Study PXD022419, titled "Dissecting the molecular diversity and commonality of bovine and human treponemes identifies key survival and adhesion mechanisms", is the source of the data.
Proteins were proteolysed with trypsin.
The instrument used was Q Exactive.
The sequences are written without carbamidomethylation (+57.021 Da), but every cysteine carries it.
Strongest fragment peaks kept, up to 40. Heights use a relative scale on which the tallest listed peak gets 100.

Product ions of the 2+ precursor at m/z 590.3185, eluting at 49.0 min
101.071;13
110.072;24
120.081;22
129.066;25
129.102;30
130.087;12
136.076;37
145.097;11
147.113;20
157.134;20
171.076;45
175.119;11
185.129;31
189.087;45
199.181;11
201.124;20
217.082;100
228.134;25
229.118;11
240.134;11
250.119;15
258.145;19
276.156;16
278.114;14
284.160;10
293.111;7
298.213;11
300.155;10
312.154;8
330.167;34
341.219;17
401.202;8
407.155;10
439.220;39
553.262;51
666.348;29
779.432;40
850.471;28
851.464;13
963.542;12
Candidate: TDLALINYEK
ID confidence: 99%
Modified residues: none
Formula: C53H86N12O18
Bond coverage: 8 of 9
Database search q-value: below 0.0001
Precursor neutral mass: 1178.622 Da
Fragment ions: y1-H2O = 129.102; y1-NH3 = 130.087; imm. Y = 136.076; y1 = 147.113; internal LA-CO = 157.134; internal LA = 185.129; a2 = 189.087; internal DL-CO = 201.124; b2 = 217.082; internal IN = 228.134; internal DL = 229.118; internal NY-CO = 250.119; y2-H2O = 258.145; y2 = 276.156; internal NY = 278.114; internal YE = 293.111; internal LAL = 298.213; internal DLA = 300.155; b3-H2O = 312.154; b3 = 330.167; internal LIN = 341.219; b4 = 401.202; internal NYE = 407.155; y3 = 439.220; y4 = 553.262; y5 = 666.348; y6 = 779.432; y7 = 850.471; y8 = 963.542